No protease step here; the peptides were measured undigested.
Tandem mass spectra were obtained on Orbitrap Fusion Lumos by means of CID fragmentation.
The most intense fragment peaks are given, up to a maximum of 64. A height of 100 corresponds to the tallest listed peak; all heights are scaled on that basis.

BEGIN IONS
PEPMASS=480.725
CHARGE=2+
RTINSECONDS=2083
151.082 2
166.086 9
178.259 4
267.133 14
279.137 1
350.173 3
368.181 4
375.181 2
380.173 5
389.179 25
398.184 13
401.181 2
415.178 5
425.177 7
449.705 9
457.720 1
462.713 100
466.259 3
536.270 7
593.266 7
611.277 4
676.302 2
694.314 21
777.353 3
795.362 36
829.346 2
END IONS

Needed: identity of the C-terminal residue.
Phenylalanine (F).

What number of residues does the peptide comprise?
The peptide is 9 residues long.

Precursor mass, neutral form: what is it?
959.435 Da = 2 × (m/z − 1.00728).

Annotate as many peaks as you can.
y1 166.09
y2 267.13
y3 368.18
y5 536.27
b4 425.18
b6 593.27
b7 694.31
b8 795.36
b8++ 398.18
y3-H2O 350.17
b7-H2O 676.30
b8-H2O 777.35
b8-H2O++ 389.18

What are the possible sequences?
THDAPATTF 0.99

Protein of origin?
MLX-interacting protein (MLXIP, Q9HAP2), residues 493 to 501.

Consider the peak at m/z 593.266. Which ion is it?
Peak at m/z 593.266, assigned b6: the first 6 residues (THDAPA), charge 1+.

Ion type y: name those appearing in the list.
y1, y2, y3 and y5.

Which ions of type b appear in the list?
b4, b6, b7 and b8.